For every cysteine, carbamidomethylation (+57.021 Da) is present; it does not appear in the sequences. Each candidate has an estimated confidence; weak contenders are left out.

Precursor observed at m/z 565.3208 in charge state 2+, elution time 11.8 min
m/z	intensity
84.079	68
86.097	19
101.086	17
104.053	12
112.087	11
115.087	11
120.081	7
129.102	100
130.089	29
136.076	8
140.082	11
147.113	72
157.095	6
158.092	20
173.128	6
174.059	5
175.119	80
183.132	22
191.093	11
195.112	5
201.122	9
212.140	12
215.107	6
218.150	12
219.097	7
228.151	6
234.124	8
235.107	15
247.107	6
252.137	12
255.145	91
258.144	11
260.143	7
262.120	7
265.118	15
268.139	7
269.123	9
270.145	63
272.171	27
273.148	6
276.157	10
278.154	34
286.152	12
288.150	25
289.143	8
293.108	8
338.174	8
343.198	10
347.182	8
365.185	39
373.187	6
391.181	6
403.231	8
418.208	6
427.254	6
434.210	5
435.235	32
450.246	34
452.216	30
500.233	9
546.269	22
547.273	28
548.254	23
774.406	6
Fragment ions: 147.113 = y1 +K | 218.150 = y2 +A | 403.231 = y4 +NA | 774.406 = y8 | 129.102 = y1-18 | 201.122 = y2-17 | 86.097 = imm L/I
Peptide call: KVQSGNINAAK
How sure: fairly high, 90%
Chemical formula: C47H84N16O16 | Calculated mass: 1128.6251 Da | Precursor mass error: +1.7 ppm | Neutral mass: 1128.627 Da | Residues the ladder does not order: K1-Q3, S4-I7, N8-A9

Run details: The sample was sourced from Mus musculus. Sample details: strain: C57BL/6J; material: retina; extract: global proteome (no glycan enrichment). Proteins were digested with trypsin. The instrument was LTQ Orbitrap Velos.